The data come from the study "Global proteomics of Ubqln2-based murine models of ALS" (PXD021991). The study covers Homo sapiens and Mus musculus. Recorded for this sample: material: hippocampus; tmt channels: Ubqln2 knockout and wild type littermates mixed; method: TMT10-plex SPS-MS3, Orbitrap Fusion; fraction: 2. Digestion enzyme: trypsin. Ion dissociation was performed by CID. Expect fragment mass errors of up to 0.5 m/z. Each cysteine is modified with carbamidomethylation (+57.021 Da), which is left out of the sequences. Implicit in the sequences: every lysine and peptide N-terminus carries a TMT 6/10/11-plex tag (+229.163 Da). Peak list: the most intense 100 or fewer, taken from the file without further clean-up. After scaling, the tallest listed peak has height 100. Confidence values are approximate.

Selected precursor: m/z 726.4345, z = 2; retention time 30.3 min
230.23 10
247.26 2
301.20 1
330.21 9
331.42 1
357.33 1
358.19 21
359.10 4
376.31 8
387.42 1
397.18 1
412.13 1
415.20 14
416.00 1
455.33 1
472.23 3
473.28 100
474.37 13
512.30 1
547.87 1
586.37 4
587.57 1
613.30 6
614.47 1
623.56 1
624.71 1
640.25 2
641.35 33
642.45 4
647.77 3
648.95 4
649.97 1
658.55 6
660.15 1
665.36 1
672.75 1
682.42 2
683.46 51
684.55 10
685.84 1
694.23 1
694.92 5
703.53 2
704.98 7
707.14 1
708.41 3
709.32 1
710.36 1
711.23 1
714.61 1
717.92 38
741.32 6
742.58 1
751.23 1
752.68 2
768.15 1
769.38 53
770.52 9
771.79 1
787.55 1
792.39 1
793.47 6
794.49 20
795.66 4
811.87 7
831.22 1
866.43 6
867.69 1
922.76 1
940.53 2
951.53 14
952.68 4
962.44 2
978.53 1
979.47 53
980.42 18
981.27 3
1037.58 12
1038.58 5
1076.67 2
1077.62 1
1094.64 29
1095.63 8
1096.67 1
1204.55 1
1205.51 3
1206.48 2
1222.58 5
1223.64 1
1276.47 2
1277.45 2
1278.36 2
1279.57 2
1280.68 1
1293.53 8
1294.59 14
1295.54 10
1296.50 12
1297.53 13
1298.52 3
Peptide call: QGPEQPLPK, secure, 99%
Modifications: only the fixed ones
Molecular formula: C60[13C]8H112N14[15N]2O18
Matched intensity: 70%
Bonds covered: 7 of 8
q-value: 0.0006
Species: Mus musculus
Measured neutral mass: 1450.854 Da
Interpreted peaks: 473.28 = y2, 769.38 = b5, 979.47 = b7, 683.46 = y4, 641.35 = b4, 1094.64 = y8, 358.19 = b1, 794.49 = y5-NH3, 980.42 = b7 13C, 951.53 = a7, 415.20 = b2, 474.37 = y2 13C, 1037.58 = y7, 684.55 = y4 13C, 330.21 = a1, 770.52 = b5 13C, 376.31 = y1, 1095.63 = y8 13C, 613.30 = a4, 793.47 = y5-H2O, 741.32 = a5, 866.43 = b6, 1038.58 = y7 13C, 586.37 = y3, 642.45 = b4 13C, 359.10 = b1 13C, 795.66 = y5-NH3 13C, 962.44 = b7-NH3